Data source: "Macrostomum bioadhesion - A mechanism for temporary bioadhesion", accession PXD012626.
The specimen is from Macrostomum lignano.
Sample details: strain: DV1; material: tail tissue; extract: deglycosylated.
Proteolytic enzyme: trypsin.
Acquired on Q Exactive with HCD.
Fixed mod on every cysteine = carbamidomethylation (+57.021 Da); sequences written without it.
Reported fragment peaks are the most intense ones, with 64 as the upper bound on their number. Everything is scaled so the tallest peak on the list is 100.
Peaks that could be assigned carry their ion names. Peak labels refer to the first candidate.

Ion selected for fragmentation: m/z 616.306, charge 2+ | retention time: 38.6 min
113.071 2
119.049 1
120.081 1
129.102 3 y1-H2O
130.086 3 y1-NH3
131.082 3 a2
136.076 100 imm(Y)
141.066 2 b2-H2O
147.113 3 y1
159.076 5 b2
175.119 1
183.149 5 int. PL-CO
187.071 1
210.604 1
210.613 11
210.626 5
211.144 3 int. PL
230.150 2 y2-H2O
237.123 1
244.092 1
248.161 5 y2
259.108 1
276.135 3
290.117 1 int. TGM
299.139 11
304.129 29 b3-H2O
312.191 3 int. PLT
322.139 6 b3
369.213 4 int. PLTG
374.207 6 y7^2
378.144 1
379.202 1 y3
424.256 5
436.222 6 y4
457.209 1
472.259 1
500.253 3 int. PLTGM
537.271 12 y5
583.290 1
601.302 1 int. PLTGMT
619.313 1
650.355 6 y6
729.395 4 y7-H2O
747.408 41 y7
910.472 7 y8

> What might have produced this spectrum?
GTYYPLTGMTK
Probability correct: 0.99

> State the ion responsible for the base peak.
m/z 136.076 = imm(Y); the immonium ion of tyrosine.

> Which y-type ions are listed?
y1, y2, y3, y4, y5, y6, y7 and y8.

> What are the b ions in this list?
b2 and b3.